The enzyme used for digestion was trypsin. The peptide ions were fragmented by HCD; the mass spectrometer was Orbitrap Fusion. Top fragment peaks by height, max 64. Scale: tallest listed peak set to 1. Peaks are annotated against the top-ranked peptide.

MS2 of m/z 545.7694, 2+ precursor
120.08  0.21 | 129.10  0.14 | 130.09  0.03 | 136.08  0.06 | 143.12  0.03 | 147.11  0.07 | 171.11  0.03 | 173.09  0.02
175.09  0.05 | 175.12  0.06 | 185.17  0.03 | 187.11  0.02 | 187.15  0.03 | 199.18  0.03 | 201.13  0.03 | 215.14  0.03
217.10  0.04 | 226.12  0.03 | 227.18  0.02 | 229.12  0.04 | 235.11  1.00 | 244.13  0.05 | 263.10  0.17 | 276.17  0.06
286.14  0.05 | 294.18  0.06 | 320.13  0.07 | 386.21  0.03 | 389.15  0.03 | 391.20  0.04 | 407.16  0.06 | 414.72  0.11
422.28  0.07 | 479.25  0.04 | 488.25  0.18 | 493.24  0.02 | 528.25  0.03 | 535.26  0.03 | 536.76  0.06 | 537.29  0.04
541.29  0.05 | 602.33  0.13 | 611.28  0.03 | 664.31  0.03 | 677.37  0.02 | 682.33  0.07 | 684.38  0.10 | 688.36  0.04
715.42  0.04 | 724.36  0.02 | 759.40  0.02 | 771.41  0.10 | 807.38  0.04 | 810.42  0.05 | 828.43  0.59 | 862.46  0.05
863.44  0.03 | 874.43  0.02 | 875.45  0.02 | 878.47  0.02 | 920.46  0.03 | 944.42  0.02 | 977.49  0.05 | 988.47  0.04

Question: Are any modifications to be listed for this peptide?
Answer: None to report.

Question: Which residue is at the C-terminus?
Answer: Lysine, symbol K.

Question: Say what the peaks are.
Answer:
Imm-F	120.08
y1-H2O+	129.10
y1-NH3+	130.09
y1+	147.11
a2+	235.11
internal DK	244.13
b2+	263.10
y2+	294.18
b3+	320.13
y6++	386.21
b4-H2O+	389.15
internal FDK	391.20
b4+	407.16
y7++	414.72
y3+	422.28
y8-H2O++	479.25
y8++	488.25
precursor-H2O++	536.76
y5+	684.38
y6+	771.41
y7-H2O+	810.42
y7+	828.43
b8+	944.42

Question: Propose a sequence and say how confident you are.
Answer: DFGSFDKFK
Posterior probability: 99%

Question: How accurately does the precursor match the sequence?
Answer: The m/z should be 545.7638 in theory, so the error is +10.2 ppm.

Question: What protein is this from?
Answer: Superoxide dismutase [Mn], mitochondrial (SOD2, P04179), residues 124 to 132.